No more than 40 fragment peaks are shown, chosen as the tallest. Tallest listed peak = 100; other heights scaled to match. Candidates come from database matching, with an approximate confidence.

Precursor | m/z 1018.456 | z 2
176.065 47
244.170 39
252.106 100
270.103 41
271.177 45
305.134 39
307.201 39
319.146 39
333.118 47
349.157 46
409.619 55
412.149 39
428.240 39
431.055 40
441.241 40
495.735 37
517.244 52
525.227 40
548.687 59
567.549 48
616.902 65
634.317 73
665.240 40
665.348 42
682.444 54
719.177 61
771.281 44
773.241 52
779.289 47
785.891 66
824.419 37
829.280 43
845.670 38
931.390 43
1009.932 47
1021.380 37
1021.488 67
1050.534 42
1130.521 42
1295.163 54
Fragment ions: 1009.932: precursor-NH3 2+; 333.118: b3; 931.390: b16 2+; 305.134: a3
Peptide: MNSWFNHVNYGVAPEDR
Confidence: 0.60
Precursor neutral mass: 2034.897 Da

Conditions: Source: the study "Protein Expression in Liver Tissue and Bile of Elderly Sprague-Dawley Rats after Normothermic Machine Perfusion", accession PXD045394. Sample from Rattus norvegicus. Experimental condition: strain: Sprague-Dawley; material: liver tissue. Protease: trypsin. The measurements were made on impact II.